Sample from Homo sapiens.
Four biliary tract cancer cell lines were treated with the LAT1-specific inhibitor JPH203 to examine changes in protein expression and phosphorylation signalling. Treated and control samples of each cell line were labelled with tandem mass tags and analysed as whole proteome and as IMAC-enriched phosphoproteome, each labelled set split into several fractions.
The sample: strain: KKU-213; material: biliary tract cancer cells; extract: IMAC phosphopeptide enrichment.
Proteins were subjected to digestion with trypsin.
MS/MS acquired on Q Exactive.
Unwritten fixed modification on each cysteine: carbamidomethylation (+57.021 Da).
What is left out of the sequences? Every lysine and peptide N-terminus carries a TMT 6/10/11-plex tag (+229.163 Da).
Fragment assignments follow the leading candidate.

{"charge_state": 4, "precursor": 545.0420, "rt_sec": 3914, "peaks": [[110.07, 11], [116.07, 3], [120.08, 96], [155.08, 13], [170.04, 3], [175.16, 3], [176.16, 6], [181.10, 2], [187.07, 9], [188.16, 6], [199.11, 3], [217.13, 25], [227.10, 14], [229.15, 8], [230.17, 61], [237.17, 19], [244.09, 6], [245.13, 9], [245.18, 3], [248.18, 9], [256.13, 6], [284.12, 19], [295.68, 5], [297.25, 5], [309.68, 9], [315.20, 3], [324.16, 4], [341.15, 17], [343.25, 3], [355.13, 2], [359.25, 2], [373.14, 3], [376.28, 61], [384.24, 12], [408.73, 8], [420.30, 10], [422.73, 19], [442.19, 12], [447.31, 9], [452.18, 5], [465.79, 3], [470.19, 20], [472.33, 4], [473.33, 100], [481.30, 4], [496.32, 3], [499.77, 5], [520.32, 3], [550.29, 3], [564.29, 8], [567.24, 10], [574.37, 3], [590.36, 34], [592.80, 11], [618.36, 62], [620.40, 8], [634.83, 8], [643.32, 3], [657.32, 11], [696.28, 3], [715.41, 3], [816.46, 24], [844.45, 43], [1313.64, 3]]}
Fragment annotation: immonium H 110.07 | immonium F 120.08 | internal GP 155.08 | internal GE 187.07 | internal PE-CO 199.11 | internal PF-CO 217.13 | internal PE 227.10 | whole tag 230.17 | y2²⁺ 237.17 | internal GEG 244.09 | internal PF 245.13 | internal EPG 284.12 | b4²⁺ 309.68 | internal PEP 324.16 | internal PGEG 341.15 | y1-NH3 359.25 | internal GEGE 373.14 | y1 376.28 | b2 384.24 | b6²⁺ 422.73 | internal PGEGE 470.19 | y2 473.33 | b3 481.30 | b8²⁺ 499.77 | b9²⁺ 564.29 | internal PEPGEG 567.24 | a4 590.36 | b10²⁺ 592.80 | b4 618.36 | y3 620.40 | b11²⁺ 657.32 | b5 715.41 | a6 816.46 | b6 844.45 | b11 1313.64
Possible peptides: {"PGPHPEPGEGEPFFPK": "99%"}
Molecular formula: C97[13C]8H151N21[15N]2O27
Precursor mass error: +1.4 ppm
Protein: Sodium/hydrogen exchanger 1 (SLC9A1, P19634)
Residues: 798-813
Measured neutral mass: 2176.139 Da
Residues whose order the peaks leave open: P1-G2, P7-G8, P12-F13